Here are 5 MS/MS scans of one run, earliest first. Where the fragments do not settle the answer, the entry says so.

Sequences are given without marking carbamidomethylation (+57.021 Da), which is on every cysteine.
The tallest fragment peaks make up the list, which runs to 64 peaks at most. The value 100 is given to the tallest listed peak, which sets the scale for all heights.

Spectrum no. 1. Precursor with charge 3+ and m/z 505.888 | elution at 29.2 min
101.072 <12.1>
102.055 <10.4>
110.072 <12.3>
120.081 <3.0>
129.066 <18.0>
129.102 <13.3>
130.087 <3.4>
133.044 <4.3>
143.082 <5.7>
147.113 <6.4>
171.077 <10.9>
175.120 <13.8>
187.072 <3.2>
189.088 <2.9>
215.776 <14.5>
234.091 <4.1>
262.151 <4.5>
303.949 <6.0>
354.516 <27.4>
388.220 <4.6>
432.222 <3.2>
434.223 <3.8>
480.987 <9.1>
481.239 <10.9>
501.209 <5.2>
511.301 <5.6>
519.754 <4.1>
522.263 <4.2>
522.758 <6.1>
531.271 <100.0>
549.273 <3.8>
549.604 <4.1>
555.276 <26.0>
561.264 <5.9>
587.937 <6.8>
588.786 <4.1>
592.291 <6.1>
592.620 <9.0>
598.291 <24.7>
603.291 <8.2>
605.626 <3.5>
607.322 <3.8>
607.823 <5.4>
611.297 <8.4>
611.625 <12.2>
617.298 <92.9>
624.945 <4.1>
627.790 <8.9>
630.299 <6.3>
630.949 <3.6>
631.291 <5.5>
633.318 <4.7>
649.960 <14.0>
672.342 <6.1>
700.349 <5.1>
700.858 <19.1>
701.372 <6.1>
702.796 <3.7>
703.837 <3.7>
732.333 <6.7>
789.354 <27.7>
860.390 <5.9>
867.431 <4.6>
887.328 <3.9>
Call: CTSEGNPHELESR
Confidence: probable
Matched peaks:
101.072 <12.1> = ?
102.055 <10.4> = Imm-E
110.072 <12.3> = Imm-H
120.081 <3.0> = ?
129.066 <18.0> = ?
129.102 <13.3> = ?
130.087 <3.4> = ?
133.044 <4.3> = a1
143.082 <5.7> = ?
147.113 <6.4> = ?
171.077 <10.9> = ?
175.120 <13.8> = y1
187.072 <3.2> = ?
189.088 <2.9> = ?
215.776 <14.5> = ?
234.091 <4.1> = a2
262.151 <4.5> = y2
303.949 <6.0> = ?
354.516 <27.4> = ?
388.220 <4.6> = ?
432.222 <3.2> = ?
434.223 <3.8> = y7^2
480.987 <9.1> = ?
481.239 <10.9> = ?
501.209 <5.2> = ?
511.301 <5.6> = ?
519.754 <4.1> = y9^2
522.263 <4.2> = ?
522.758 <6.1> = ?
531.271 <100.0> = ?
549.273 <3.8> = ?
549.604 <4.1> = ?
555.276 <26.0> = ?
561.264 <5.9> = ?
587.937 <6.8> = ?
588.786 <4.1> = ?
592.291 <6.1> = ?
592.620 <9.0> = ?
598.291 <24.7> = ?
603.291 <8.2> = ?
605.626 <3.5> = ?
607.322 <3.8> = ?
607.823 <5.4> = ?
611.297 <8.4> = ?
611.625 <12.2> = ?
617.298 <92.9> = ?
624.945 <4.1> = ?
627.790 <8.9> = y11^2
630.299 <6.3> = ?
630.949 <3.6> = ?
631.291 <5.5> = ?
633.318 <4.7> = y5
649.960 <14.0> = ?
672.342 <6.1> = ?
700.349 <5.1> = ?
700.858 <19.1> = ?
701.372 <6.1> = ?
702.796 <3.7> = ?
703.837 <3.7> = ?
732.333 <6.7> = ?
789.354 <27.7> = ?
860.390 <5.9> = ?
867.431 <4.6> = y7
887.328 <3.9> = ?

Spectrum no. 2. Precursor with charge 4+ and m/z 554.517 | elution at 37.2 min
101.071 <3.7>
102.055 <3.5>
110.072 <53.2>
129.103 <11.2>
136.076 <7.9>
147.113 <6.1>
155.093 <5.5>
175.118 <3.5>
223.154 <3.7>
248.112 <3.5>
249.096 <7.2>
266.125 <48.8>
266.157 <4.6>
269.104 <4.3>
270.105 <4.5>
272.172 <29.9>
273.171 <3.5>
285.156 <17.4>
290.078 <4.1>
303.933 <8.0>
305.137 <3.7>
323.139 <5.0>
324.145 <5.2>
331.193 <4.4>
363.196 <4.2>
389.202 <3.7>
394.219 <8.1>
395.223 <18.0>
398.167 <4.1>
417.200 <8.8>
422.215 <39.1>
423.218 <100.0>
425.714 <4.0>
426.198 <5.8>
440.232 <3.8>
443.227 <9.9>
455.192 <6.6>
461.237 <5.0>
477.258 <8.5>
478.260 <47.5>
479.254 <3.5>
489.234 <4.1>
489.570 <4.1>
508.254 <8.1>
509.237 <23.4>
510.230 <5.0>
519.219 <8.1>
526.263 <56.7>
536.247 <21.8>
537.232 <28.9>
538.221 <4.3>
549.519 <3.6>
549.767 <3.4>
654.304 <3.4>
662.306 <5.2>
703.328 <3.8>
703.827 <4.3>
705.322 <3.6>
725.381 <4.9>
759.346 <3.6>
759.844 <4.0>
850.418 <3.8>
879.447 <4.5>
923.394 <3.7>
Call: VRKPEDPKECPEEAYDPR
Confidence: possible
Matched peaks:
101.071 <3.7> = ?
102.055 <3.5> = Imm-E
110.072 <53.2> = ?
129.103 <11.2> = ?
136.076 <7.9> = Imm-Y
147.113 <6.1> = ?
155.093 <5.5> = ?
175.118 <3.5> = y1
223.154 <3.7> = ?
248.112 <3.5> = ?
249.096 <7.2> = ?
266.125 <48.8> = ?
266.157 <4.6> = ?
269.104 <4.3> = ?
270.105 <4.5> = ?
272.172 <29.9> = y2
273.171 <3.5> = ?
285.156 <17.4> = ?
290.078 <4.1> = ?
303.933 <8.0> = ?
305.137 <3.7> = ?
323.139 <5.0> = ?
324.145 <5.2> = ?
331.193 <4.4> = ?
363.196 <4.2> = b6^2
389.202 <3.7> = ?
394.219 <8.1> = ?
395.223 <18.0> = ?
398.167 <4.1> = ?
417.200 <8.8> = ?
422.215 <39.1> = ?
423.218 <100.0> = ?
425.714 <4.0> = ?
426.198 <5.8> = ?
440.232 <3.8> = ?
443.227 <9.9> = ?
455.192 <6.6> = ?
461.237 <5.0> = ?
477.258 <8.5> = ?
478.260 <47.5> = ?
479.254 <3.5> = ?
489.234 <4.1> = b12^3
489.570 <4.1> = b12^3 isotope
508.254 <8.1> = ?
509.237 <23.4> = ?
510.230 <5.0> = ?
519.219 <8.1> = ?
526.263 <56.7> = ?
536.247 <21.8> = ?
537.232 <28.9> = ?
538.221 <4.3> = ?
549.519 <3.6> = ?
549.767 <3.4> = ?
654.304 <3.4> = ?
662.306 <5.2> = ?
703.328 <3.8> = ?
703.827 <4.3> = ?
705.322 <3.6> = ?
725.381 <4.9> = b6
759.346 <3.6> = ?
759.844 <4.0> = ?
850.418 <3.8> = ?
879.447 <4.5> = ?
923.394 <3.7> = ?

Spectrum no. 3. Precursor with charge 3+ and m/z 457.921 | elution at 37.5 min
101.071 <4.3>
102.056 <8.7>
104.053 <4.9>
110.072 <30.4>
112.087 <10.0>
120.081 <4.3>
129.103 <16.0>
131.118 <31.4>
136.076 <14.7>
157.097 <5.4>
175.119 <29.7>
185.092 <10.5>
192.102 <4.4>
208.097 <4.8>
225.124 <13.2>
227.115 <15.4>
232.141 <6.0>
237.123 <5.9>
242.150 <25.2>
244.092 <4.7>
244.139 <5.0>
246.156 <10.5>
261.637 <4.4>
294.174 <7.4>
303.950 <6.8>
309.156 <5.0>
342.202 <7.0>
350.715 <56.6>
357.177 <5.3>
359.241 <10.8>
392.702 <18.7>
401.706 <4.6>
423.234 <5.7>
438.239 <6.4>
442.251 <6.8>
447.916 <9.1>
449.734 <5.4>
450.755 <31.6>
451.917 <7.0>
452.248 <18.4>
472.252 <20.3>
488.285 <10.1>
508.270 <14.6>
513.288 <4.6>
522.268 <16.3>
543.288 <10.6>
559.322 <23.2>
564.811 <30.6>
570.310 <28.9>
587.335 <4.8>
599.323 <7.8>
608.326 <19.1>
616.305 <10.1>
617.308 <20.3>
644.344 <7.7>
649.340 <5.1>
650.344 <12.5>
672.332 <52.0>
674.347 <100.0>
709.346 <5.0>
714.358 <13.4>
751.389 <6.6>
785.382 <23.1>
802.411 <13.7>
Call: SRLDAELGAQRR
Confidence: confident
Matched peaks:
101.071 <4.3> = Imm-Q
102.056 <8.7> = Imm-E
104.053 <4.9> = ?
110.072 <30.4> = ?
112.087 <10.0> = Imm-R-NH3
120.081 <4.3> = ?
129.103 <16.0> = ?
131.118 <31.4> = ?
136.076 <14.7> = ?
157.097 <5.4> = ?
175.119 <29.7> = y1
185.092 <10.5> = ?
192.102 <4.4> = ?
208.097 <4.8> = ?
225.124 <13.2> = ?
227.115 <15.4> = b2-NH3
232.141 <6.0> = ?
237.123 <5.9> = ?
242.150 <25.2> = internal-LGA
244.092 <4.7> = ?
244.139 <5.0> = b2
246.156 <10.5> = ?
261.637 <4.4> = ?
294.174 <7.4> = y5^2
303.950 <6.8> = ?
309.156 <5.0> = ?
342.202 <7.0> = y6-NH3^2
350.715 <56.6> = y6^2
357.177 <5.3> = ?
359.241 <10.8> = ?
392.702 <18.7> = ?
401.706 <4.6> = ?
423.234 <5.7> = ?
438.239 <6.4> = ?
442.251 <6.8> = y3-NH3
447.916 <9.1> = ?
449.734 <5.4> = ?
450.755 <31.6> = y8^2
451.917 <7.0> = parent-H2O^3
452.248 <18.4> = parent-NH3^3
472.252 <20.3> = b4
488.285 <10.1> = ?
508.270 <14.6> = y9^2
513.288 <4.6> = y4-NH3
522.268 <16.3> = ?
543.288 <10.6> = b5
559.322 <23.2> = ?
564.811 <30.6> = y10^2
570.310 <28.9> = y5-NH3
587.335 <4.8> = y5
599.323 <7.8> = b11^2
608.326 <19.1> = ?
616.305 <10.1> = ?
617.308 <20.3> = ?
644.344 <7.7> = ?
649.340 <5.1> = ?
650.344 <12.5> = ?
672.332 <52.0> = b6
674.347 <100.0> = ?
709.346 <5.0> = ?
714.358 <13.4> = ?
751.389 <6.6> = ?
785.382 <23.1> = ?
802.411 <13.7> = ?

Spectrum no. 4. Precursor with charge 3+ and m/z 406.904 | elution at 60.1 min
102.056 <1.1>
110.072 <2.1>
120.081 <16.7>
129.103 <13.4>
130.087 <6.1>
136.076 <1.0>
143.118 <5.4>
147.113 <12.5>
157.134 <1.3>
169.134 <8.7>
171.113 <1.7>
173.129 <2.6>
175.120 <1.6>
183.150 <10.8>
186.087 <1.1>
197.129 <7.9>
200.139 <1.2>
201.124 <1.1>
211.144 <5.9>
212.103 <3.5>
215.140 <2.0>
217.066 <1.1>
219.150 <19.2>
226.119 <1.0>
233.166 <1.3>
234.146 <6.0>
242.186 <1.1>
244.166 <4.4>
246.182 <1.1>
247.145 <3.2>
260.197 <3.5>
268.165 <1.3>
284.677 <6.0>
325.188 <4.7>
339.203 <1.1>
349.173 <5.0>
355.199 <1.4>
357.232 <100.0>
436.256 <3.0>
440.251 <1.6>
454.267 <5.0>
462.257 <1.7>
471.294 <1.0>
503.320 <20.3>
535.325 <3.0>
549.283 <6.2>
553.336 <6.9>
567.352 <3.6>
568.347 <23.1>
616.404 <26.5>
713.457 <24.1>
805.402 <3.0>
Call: ESIKLVSIDSK
Confidence: probable
Matched peaks:
102.056 <1.1> = a1
110.072 <2.1> = ?
120.081 <16.7> = ?
129.103 <13.4> = y1-H2O
130.087 <6.1> = y1-NH3
136.076 <1.0> = ?
143.118 <5.4> = ?
147.113 <12.5> = y1
157.134 <1.3> = ?
169.134 <8.7> = ?
171.113 <1.7> = ?
173.129 <2.6> = ?
175.120 <1.6> = ?
183.150 <10.8> = ?
186.087 <1.1> = ?
197.129 <7.9> = ?
200.139 <1.2> = ?
201.124 <1.1> = ?
211.144 <5.9> = ?
212.103 <3.5> = ?
215.140 <2.0> = ?
217.066 <1.1> = ?
219.150 <19.2> = ?
226.119 <1.0> = ?
233.166 <1.3> = ?
234.146 <6.0> = y2
242.186 <1.1> = ?
244.166 <4.4> = ?
246.182 <1.1> = ?
247.145 <3.2> = ?
260.197 <3.5> = ?
268.165 <1.3> = ?
284.677 <6.0> = ?
325.188 <4.7> = ?
339.203 <1.1> = ?
349.173 <5.0> = y3
355.199 <1.4> = ?
357.232 <100.0> = ?
436.256 <3.0> = ?
440.251 <1.6> = b4-H2O
454.267 <5.0> = ?
462.257 <1.7> = y4
471.294 <1.0> = ?
503.320 <20.3> = ?
535.325 <3.0> = ?
549.283 <6.2> = ?
553.336 <6.9> = b5-H2O
567.352 <3.6> = ?
568.347 <23.1> = ?
616.404 <26.5> = ?
713.457 <24.1> = ?
805.402 <3.0> = ?
Likely interfering peptide: VPLGSVIK (2+, m/z 406.77): b2 197.13, y2 260.20, b5 454.27, y5 503.32, y6 616.40, y7 713.46

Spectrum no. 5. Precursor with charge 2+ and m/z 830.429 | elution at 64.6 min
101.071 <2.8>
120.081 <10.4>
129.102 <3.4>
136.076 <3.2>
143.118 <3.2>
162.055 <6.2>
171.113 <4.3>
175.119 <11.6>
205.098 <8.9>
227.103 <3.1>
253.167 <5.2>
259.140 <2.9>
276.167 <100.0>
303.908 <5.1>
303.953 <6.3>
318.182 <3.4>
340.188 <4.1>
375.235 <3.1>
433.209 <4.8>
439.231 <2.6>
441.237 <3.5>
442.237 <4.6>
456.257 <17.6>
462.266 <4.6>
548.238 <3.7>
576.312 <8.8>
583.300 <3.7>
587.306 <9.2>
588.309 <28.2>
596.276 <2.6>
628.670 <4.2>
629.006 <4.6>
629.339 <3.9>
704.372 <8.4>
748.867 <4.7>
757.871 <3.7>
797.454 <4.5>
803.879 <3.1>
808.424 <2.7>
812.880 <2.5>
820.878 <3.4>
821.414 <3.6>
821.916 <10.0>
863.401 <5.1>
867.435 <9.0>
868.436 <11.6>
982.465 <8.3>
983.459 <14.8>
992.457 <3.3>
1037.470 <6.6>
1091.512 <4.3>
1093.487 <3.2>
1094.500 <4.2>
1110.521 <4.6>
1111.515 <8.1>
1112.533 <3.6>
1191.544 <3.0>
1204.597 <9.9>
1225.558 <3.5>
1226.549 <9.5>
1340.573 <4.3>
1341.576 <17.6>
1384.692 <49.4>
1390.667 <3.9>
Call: IRADIVENQVMDTR
Confidence: confident
Matched peaks:
101.071 <2.8> = Imm-Q
120.081 <10.4> = ?
129.102 <3.4> = ?
136.076 <3.2> = ?
143.118 <3.2> = ?
162.055 <6.2> = ?
171.113 <4.3> = ?
175.119 <11.6> = y1
205.098 <8.9> = ?
227.103 <3.1> = ?
253.167 <5.2> = b2-NH3
259.140 <2.9> = y2-NH3
276.167 <100.0> = y2
303.908 <5.1> = ?
303.953 <6.3> = ?
318.182 <3.4> = ?
340.188 <4.1> = ?
375.235 <3.1> = ?
433.209 <4.8> = ?
439.231 <2.6> = b4-NH3
441.237 <3.5> = ?
442.237 <4.6> = ?
456.257 <17.6> = b4
462.266 <4.6> = ?
548.238 <3.7> = ?
576.312 <8.8> = ?
583.300 <3.7> = ?
587.306 <9.2> = ?
588.309 <28.2> = ?
596.276 <2.6> = ?
628.670 <4.2> = ?
629.006 <4.6> = ?
629.339 <3.9> = ?
704.372 <8.4> = ?
748.867 <4.7> = ?
757.871 <3.7> = ?
797.454 <4.5> = b7
803.879 <3.1> = ?
808.424 <2.7> = ?
812.880 <2.5> = ?
820.878 <3.4> = ?
821.414 <3.6> = ?
821.916 <10.0> = parent-NH3^2
863.401 <5.1> = y7
867.435 <9.0> = ?
868.436 <11.6> = ?
982.465 <8.3> = ?
983.459 <14.8> = ?
992.457 <3.3> = y8
1037.470 <6.6> = ?
1091.512 <4.3> = y9
1093.487 <3.2> = ?
1094.500 <4.2> = ?
1110.521 <4.6> = ?
1111.515 <8.1> = ?
1112.533 <3.6> = ?
1191.544 <3.0> = ?
1204.597 <9.9> = y10
1225.558 <3.5> = ?
1226.549 <9.5> = ?
1340.573 <4.3> = ?
1341.576 <17.6> = ?
1384.692 <49.4> = b12
1390.667 <3.9> = y12

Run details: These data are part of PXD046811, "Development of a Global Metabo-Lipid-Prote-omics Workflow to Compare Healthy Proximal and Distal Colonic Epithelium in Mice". This one is from Mus musculus. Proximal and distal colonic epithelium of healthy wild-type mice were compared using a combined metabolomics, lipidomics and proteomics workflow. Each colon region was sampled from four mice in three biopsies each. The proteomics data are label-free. Sample details: genotype: wild type; health: healthy. Protein cleavage by trypsin. How were the spectra acquired? On Q Exactive HF-X, using HCD.